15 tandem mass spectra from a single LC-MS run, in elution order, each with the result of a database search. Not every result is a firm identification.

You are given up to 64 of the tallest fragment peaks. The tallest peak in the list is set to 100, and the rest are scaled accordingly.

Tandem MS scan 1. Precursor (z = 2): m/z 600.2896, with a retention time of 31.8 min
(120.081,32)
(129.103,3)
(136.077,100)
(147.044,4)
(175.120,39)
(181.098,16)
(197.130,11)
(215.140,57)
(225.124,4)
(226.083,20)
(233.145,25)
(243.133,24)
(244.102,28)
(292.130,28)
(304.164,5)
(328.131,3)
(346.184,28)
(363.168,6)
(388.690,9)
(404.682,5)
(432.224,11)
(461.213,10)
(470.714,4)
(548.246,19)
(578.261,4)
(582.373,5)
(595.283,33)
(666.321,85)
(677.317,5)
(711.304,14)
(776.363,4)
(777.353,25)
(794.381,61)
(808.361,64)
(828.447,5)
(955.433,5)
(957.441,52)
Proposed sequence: ELYQAYQER
Reliability: 99%
Peak identities: y1 175.120, y2 304.164, y3 432.224, y4 595.283, y5 666.321, y6 794.381, y7 957.441, b2 243.133, y4-NH3 578.261, y6-H2O 776.363, y6-NH3 777.353, y6-H2O++ 388.690, y7-NH3++ 470.714, b2-H2O 225.124, a2 215.140, YQ internal 292.130, YQA internal 363.168, immonium Y 136.077

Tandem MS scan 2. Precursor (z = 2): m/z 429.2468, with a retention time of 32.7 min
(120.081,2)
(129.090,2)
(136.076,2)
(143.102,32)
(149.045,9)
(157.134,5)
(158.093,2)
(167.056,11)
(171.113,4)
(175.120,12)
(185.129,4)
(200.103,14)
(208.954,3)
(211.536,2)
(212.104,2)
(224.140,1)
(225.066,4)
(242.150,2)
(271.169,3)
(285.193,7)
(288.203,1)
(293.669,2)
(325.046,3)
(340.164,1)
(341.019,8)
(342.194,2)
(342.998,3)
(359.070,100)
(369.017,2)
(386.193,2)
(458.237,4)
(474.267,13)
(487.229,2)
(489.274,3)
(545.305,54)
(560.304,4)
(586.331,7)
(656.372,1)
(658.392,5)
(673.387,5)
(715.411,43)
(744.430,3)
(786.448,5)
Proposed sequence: AAGIADAIR
Reliability: 99%
Peak identities: y1 175.120, y2 288.203, y4 474.267, y5 545.305, y6 658.392, y7 715.411, y8 786.448, b3 200.103, y1-NH3 158.093, AGI internal 242.150

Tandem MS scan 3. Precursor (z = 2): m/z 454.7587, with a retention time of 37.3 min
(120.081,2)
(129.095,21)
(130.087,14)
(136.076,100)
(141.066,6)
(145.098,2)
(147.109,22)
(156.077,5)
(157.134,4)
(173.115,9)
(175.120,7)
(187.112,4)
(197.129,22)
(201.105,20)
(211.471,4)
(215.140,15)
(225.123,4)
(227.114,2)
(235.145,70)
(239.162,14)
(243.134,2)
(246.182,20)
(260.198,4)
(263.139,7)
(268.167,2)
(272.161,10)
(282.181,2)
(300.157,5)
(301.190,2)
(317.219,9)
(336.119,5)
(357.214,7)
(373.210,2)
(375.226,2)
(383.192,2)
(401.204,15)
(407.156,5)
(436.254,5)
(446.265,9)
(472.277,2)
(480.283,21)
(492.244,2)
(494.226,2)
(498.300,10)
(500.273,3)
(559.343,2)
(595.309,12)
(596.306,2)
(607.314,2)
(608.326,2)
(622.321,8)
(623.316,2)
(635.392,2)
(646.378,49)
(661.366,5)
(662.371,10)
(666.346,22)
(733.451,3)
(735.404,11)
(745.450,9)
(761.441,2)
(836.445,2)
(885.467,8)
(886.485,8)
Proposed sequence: YVSLAEVK
Reliability: 99%
Peak identities: y2 246.182, y3 375.226, y4 446.265, y5 559.343, y6 646.378, y7 745.450, b2 263.139, y1-NH3 130.087, y3-H2O 357.214, a2 235.145, SLA internal 272.161, AEV internal 300.157, SLAE internal 401.204, immonium Y 136.076
Likely interfering peptide: ELADYGLK, 2+, precursor 454.74. Ions: b2 243.134, y2 260.198, y3 317.219, y4 480.283, y5 595.309, y6 666.346

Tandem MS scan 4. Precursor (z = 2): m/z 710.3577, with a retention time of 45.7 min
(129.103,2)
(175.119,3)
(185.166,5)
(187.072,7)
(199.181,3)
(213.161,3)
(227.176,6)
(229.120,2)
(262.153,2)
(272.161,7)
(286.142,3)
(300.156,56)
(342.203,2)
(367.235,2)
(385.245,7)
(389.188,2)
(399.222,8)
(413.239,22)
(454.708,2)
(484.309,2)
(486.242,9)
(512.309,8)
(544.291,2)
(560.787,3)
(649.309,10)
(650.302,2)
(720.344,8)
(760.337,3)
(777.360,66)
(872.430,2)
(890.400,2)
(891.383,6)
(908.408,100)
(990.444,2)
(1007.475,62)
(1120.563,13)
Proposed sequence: ADLLVMGAYSHSR
Reliability: 99%
Peak identities: y1 175.119, y2 262.153, y4 486.242, y5 649.309, y6 720.344, y7 777.360, y7++ 389.188, y8 908.408, y8++ 454.708, y9 1007.475, y10 1120.563, y10++ 560.787, b2 187.072, b3 300.156, b4 413.239, b5 512.309, y7-NH3 760.337, y8-H2O 890.400, y8-NH3 891.383, y9-NH3 990.444, a3 272.161, a4 385.245, LV-CO internal 185.166, LL-CO internal 199.181, LV internal 213.161, LL internal 227.176, DL internal 229.120, DLL internal 342.203

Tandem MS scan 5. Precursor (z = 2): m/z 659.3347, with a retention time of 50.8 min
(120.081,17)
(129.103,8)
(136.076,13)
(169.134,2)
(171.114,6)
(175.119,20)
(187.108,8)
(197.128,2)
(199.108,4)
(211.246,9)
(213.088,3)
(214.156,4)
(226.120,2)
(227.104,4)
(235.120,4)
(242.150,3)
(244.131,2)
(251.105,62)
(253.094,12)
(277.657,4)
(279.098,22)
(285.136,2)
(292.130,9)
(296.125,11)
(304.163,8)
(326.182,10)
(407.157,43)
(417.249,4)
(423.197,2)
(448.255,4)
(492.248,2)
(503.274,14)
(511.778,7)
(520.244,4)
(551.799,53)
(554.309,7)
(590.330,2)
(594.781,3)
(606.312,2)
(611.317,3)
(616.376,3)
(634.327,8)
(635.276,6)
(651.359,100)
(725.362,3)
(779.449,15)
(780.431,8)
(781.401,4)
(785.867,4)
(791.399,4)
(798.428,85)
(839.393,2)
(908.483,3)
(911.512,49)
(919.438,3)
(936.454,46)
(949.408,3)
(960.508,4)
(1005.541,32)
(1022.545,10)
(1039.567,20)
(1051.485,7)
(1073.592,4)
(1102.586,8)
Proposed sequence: DYQIFPHIER
Reliability: 99%
Peak identities: y1 175.119, y2 304.163, y3 417.249, y4 554.309, y5 651.359, y5++ 326.182, y6 798.428, y7 911.512, y8 1039.567, b2 279.098, b3 407.157, b4 520.244, y5-NH3 634.327, y6-NH3 781.401, y8-NH3 1022.545, y8-NH3++ 511.778, a2 251.105, a4 492.248, QI-CO internal 214.156, PH internal 235.120, QI internal 242.150, YQ internal 292.130, immonium F 120.081, immonium Y 136.076

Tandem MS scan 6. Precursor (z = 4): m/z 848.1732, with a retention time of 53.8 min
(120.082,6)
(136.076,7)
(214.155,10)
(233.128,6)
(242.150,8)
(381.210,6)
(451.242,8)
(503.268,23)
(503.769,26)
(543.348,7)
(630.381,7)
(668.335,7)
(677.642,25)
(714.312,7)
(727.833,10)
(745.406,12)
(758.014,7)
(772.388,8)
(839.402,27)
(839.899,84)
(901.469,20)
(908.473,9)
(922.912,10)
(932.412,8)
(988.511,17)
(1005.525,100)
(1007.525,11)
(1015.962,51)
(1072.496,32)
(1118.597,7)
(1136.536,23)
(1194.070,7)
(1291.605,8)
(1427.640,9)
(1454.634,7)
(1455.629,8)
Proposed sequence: ERVPADC(cam)SVEFHPHGGSPAIQLPYDSPLVSK
Reliability: 90%
Peak identities: y5 543.348, y6 630.381, y7 745.406, y8 908.473, y9 1005.525, y9++ 503.268, y10 1118.597, b6 668.335, b12 1427.640, b12++ 714.312, b19++ 1015.962, b19+++ 677.642, b20++ 1072.496, b21++ 1136.536, b21+++ 758.014, y9-NH3 988.511, b4-NH3++ 233.128, b17-H2O++ 922.912, IQ-CO internal 214.155, IQ internal 242.150, immonium F 120.082, immonium Y 136.076, y9++ M+1 503.769

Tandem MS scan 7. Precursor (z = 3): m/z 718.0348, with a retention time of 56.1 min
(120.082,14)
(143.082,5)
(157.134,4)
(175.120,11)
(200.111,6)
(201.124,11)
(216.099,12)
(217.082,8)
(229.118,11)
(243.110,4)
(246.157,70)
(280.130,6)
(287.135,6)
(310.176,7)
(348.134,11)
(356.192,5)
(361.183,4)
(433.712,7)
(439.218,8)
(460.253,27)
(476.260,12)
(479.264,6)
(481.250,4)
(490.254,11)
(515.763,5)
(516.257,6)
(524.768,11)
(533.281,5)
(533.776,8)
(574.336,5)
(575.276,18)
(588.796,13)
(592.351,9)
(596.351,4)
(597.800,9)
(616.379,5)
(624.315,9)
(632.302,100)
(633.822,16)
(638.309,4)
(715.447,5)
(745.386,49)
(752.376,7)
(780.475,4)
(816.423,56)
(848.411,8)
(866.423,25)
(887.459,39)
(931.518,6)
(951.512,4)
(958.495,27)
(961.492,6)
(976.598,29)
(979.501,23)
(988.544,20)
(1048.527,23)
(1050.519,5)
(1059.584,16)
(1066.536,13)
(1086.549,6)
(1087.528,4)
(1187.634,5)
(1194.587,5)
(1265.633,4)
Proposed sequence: EVIHLC(cam)NLSQAAALGDVDAR
Reliability: 99%
Peak identities: y1 175.120, y2 246.157, y3 361.183, y4 460.253, y5 575.276, y6 632.302, y7 745.386, y8 816.423, y9 887.459, y10 958.495, y11 1086.549, b2 229.118, b4 479.264, b5 592.351, b6 752.376, b7 866.423, b7++ 433.712, b8 979.501, b8++ 490.254, b9 1066.536, b9++ 533.776, b10 1194.587, b10++ 597.800, b11 1265.633, b5-H2O 574.336, b7-H2O 848.411, b8-H2O 961.492, b8-H2O++ 481.250, b9-H2O 1048.527, b9-H2O++ 524.768, b10-H2O++ 588.796, b11-H2O++ 624.315, a2 201.124, a8 951.512, AA internal 143.082, SQ internal 216.099, SQA internal 287.135

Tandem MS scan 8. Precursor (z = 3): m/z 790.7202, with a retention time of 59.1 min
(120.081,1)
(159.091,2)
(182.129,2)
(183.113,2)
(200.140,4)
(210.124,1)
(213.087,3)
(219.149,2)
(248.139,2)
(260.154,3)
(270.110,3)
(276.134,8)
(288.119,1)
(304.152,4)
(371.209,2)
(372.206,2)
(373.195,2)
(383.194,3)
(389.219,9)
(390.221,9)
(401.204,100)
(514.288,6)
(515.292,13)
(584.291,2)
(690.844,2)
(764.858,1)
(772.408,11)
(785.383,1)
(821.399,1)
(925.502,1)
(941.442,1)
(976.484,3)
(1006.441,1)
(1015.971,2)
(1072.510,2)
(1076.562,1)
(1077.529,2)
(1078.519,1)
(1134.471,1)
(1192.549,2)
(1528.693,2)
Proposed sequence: QVIMQEIGAAHDTPDDIVFDR
Reliability: 90%
Peak identities: y8 976.484, y9 1077.529, y10 1192.549, y14 1528.693, y14++ 764.858, y15++ 821.399, y17-NH3++ 941.442, b2-H2O 210.124, a2 200.140, immonium F 120.081

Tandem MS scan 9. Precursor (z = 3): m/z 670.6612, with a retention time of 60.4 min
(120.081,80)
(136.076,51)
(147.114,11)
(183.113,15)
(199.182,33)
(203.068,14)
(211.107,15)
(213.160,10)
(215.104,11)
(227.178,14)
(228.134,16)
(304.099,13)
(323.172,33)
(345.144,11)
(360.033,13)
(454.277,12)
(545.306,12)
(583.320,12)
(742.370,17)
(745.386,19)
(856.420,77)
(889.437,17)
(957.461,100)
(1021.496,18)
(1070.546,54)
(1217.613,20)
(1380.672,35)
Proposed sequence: LNGMDVYFLTGTDEHGIK
Reliability: 99%
Peak identities: y1 147.114, y4 454.277, y5 583.320, y8 856.420, y9 957.461, y10 1070.546, y11 1217.613, y12 1380.672, b2 228.134, b2-NH3 211.107, DV internal 215.104, immonium F 120.081, immonium Y 136.076

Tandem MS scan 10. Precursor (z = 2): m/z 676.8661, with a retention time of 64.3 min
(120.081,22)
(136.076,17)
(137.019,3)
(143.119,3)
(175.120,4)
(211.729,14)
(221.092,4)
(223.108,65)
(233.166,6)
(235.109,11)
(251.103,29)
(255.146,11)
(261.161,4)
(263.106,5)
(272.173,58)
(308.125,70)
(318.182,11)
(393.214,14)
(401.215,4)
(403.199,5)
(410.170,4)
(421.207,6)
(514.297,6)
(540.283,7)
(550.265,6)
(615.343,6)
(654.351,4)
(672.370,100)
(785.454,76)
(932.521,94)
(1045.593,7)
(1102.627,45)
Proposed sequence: SYGLFIGTLEPR
Reliability: 99%
Peak identities: y1 175.120, y2 272.173, y3 401.215, y4 514.297, y5 615.343, y6 672.370, y7 785.454, y8 932.521, y9 1045.593, y10 1102.627, b2 251.103, b3 308.125, b4 421.207, y2-NH3 255.146, y6-H2O 654.351, b4-H2O 403.199, b5-H2O 550.265, a2 223.108, a4 393.214, YG internal 221.092, LF-CO internal 233.166, LF internal 261.161, GLF internal 318.182, immonium F 120.081, immonium Y 136.076

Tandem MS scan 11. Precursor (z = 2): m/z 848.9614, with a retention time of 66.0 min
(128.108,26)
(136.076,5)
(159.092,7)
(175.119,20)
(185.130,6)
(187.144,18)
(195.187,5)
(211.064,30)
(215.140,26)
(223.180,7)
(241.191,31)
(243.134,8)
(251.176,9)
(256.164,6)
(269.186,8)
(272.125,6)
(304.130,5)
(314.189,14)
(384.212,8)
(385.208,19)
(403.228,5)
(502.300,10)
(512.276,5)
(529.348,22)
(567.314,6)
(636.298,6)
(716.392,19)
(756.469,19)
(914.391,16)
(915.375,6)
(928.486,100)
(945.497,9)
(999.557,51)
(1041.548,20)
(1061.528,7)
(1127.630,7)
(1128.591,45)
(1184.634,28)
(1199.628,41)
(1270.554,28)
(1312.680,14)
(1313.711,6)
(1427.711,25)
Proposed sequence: LEAALASLPDVEAEIR
Reliability: 99%
Peak identities: y1 175.119, y6 716.392, y9 1041.548, y10 1128.591, y11 1199.628, b2 243.134, b4 385.208, y9-H2O++ 512.276, a2 215.140, AAL internal 256.164, EAA internal 272.125

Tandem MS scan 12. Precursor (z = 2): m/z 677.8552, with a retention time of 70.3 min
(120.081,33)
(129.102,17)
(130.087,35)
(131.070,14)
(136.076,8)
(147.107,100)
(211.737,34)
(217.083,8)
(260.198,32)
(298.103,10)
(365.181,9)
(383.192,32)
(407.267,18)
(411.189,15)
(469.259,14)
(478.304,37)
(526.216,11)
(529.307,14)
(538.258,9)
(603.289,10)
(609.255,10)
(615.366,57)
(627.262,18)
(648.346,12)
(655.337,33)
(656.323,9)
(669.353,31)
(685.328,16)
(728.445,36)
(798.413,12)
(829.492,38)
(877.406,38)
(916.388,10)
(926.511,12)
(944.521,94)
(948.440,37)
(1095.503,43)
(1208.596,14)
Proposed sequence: (pyro)-QDALDTLHAFIK
Reliability: 99%
Peak identities: y2 260.198, y3 407.267, y4 478.304, y5 615.366, y6 728.445, y7 829.492, y8 944.521, y9++ 529.307, b3 298.103, b4 411.189, b5 526.216, b6 627.262, b8 877.406, b9 948.440, b10 1095.503, b11 1208.596, y1-H2O 129.102, y1-NH3 130.087, y8-H2O 926.511, b6-H2O 609.255, a4 383.192, DT internal 217.083, LHAF internal 469.259, immonium F 120.081

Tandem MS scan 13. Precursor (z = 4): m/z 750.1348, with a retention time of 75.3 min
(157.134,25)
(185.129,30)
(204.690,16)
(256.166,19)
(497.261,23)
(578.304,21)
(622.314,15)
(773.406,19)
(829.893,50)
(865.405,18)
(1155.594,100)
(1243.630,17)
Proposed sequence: ALAAGAVAAMAGSLLAGTEESPGEVYLHQGR
Reliability: 60%
Peak identities: y4 497.261, y6 773.406, y10 1155.594, y10++ 578.304, y15++ 829.893, y16++ 865.405, b2 185.129, b3 256.166, a2 157.134

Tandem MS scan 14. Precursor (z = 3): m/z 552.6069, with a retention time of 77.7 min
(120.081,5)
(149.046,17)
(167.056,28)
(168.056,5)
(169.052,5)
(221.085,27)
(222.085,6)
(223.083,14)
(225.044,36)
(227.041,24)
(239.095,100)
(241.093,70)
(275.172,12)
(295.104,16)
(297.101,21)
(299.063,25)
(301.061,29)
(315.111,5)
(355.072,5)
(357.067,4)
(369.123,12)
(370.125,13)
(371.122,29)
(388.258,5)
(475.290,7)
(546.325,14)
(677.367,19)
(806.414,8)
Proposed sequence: ISFEEMLEMASLGAK
Reliability: 90%
Peak identities: y3 275.172, y4 388.258, y5 475.290, y6 546.325, y7 677.367, y8 806.414, immonium F 120.081

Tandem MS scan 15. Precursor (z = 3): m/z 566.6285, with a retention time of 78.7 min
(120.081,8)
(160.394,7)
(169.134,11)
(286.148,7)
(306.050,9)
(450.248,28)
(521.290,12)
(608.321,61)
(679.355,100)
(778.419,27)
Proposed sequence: LMQSFEALVASAFQR
Reliability: 90%
Peak identities: y3 450.248, y4 521.290, y5 608.321, y6 679.355, y7 778.419, y2-NH3 286.148, immonium F 120.081

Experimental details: Sample species: Brucella abortus. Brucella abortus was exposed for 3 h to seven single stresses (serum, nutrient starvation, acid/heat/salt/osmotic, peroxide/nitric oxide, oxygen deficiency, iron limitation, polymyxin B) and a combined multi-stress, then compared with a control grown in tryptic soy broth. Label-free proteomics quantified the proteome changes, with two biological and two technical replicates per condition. Sample details: strain: 104-M; material: cells. Digestion enzyme: trypsin. MS instrument: Q Exactive.